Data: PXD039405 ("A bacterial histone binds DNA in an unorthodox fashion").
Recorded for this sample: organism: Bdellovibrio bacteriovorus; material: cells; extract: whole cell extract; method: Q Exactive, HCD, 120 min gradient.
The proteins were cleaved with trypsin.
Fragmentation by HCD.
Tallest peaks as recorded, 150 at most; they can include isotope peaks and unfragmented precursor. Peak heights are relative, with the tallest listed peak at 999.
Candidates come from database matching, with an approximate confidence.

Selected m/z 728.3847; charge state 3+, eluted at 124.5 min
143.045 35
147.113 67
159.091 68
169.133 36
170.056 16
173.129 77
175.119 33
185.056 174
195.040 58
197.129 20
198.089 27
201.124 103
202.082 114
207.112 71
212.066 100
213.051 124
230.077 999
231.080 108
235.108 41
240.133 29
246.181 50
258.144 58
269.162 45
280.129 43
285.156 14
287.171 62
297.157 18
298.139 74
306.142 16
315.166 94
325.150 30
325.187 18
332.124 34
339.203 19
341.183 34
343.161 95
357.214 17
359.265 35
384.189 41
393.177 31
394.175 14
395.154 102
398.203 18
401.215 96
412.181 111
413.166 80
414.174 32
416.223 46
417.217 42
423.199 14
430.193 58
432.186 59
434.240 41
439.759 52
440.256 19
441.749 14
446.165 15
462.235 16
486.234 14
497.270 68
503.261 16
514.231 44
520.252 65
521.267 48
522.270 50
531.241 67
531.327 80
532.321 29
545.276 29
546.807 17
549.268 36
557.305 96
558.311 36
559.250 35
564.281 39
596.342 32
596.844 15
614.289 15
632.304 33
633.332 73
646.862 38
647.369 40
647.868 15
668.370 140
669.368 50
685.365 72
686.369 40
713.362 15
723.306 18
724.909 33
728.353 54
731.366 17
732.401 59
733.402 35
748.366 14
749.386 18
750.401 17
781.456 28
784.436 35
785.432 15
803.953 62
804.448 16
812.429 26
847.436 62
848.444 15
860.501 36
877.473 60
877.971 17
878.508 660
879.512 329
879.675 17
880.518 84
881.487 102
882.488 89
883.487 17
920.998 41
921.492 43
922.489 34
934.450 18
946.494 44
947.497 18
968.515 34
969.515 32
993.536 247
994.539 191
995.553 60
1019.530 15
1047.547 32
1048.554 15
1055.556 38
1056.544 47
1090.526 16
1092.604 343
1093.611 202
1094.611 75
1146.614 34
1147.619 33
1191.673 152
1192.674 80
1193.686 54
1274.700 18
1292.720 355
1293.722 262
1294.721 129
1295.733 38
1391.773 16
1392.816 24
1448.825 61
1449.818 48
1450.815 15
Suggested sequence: DNISFGTGVTVVDPLHGDIVK
Probability: 0.99
Molecular formula: C97H155N25O32
Calculated monoisotopic mass: 2182.1270 Da
Share of listed intensity explained: 66%
Bond coverage: 14 of 20
Species: Bdellovibrio bacteriovorus
What each peak is: 147.113 y1 | 173.129 internal-IS-CO | 201.124 internal-IS | 202.082 a2 | 207.112 internal-SF-CO | 212.066 b2-H2O | 213.051 b2-NH3 | 230.077 b2 | 231.080 b2 13C | 235.108 internal-SF | 240.133 internal-TGV-H2O | 246.181 y2 | 258.144 internal-TGV | 306.142 internal-FGT | 315.166 a3 | 325.150 b3-H2O | 343.161 b3 | 357.214 internal-GVTV | 359.265 y3 | 393.177 internal-SFGT | 412.181 b4-H2O | 413.166 b4-NH3 | 423.199 internal-LHGD | 430.193 b4 | 439.759 y8^2+ | 440.256 y8^2+ 13C | 462.235 internal-NISF | 497.270 y9^2+ | 520.252 internal-PLHGD | 546.807 y10^2+ | 559.250 b5-H2O | 596.342 y11^2+ | 596.844 y11^2+ 13C | 633.332 internal-PLHGDI | 646.862 y12^2+ | 647.369 y12^2+ 13C | 647.868 y12^2+ 13C2 | 668.370 y6 | 669.368 y6 13C | 724.909 y14^2+ | 781.456 y7 | 860.501 y8-H2O | 877.473 y17^2+ | 877.971 y17^2+ 13C | 878.508 y8 | 879.512 y8 13C | 880.518 y8 13C2 | 920.998 y18^2+ | 921.492 y18^2+ 13C | 993.536 y9 | 994.539 y9 13C | 1092.604 y10 | 1093.611 y10 13C | 1094.611 y10 13C2 | 1191.673 y11 | 1192.674 y11 13C | 1193.686 y11 13C2 | 1274.700 y12-H2O | 1292.720 y12 | 1293.722 y12 13C | 1294.721 y12 13C2 | 1295.733 y12 13C3